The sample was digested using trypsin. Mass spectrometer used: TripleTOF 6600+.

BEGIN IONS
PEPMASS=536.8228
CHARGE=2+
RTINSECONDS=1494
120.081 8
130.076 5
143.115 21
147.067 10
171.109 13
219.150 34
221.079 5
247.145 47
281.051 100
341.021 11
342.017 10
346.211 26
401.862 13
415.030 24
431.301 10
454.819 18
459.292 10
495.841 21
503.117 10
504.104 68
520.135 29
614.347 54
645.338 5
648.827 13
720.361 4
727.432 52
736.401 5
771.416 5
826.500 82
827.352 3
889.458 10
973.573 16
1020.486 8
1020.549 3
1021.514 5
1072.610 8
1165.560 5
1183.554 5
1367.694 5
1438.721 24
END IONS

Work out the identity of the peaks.
120.081 = immonium F | 219.150 = a2+ | 247.145 = b2+ | 346.211 = b3+ | 431.301 = a4+ | 459.292 = b4+ | 614.347 = y5+ | 727.432 = y6+ | 826.500 = y7+ | 973.573 = y8+

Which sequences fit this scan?
VFVLPEIQK, 0.99